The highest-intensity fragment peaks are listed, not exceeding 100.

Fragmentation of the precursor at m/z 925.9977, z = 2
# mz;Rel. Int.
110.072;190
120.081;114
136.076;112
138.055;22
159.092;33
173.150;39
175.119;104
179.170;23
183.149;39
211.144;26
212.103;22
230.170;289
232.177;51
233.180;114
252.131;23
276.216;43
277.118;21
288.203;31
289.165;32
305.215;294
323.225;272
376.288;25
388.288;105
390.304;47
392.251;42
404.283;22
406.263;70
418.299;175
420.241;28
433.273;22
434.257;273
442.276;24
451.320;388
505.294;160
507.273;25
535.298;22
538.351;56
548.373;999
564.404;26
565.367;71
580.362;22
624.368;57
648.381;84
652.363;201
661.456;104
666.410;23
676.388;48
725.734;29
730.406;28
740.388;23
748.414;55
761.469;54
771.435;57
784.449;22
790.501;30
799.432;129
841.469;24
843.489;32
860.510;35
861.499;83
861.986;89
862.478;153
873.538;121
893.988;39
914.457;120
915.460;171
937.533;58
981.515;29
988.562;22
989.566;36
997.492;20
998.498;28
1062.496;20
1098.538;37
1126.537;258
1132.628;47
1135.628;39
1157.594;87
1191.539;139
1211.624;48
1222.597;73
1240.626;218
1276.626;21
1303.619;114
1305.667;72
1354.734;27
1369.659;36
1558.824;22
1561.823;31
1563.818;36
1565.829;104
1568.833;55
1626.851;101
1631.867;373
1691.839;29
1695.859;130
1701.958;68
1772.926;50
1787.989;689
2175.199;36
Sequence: (+304.21)-EAFFDM(+15.99)ELPK(+304.21), very strong
Molecular formula: C73[13C]14H133N13[15N]4O24S; Theoretical neutral mass: 1849.9781 Da; Mass error: +1.5 ppm; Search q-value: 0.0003; Precursor neutral mass: 1849.981 Da
Annotation:
451.320  y1 +K(+304.21)
548.373  y2 +P
661.456  y3 +L
790.501  y4 +E
937.533  y5 +M(+15.99)
434.257  b1 +(+304.21)-E
505.294  b2 +A
652.363  b3 +F
799.432  b4 +F
914.457  b5 +D
1303.619  b8 +M(+15.99)EL
873.538  y5-CH4SO
988.562  y6-CH4SO
1135.628  y7-CH4SO
997.492  b6-CH4SO
1126.537  b7-CH4SO
406.263  a1
624.368  a3
771.435  a4
120.081  Imm-F
305.215  whole tag

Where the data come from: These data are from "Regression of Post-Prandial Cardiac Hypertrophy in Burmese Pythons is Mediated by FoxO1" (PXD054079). The sample comes from Python bivittatus. The sample: material: heart ventricle tissue; mixed: pooled feeding timepoints (TMT multiplex). Peptides were produced with trypsin as the protease. Data were collected on Q Exactive HF-X. Processing: isotope clusters collapsed and converted to charge 1; other peaks left as measured.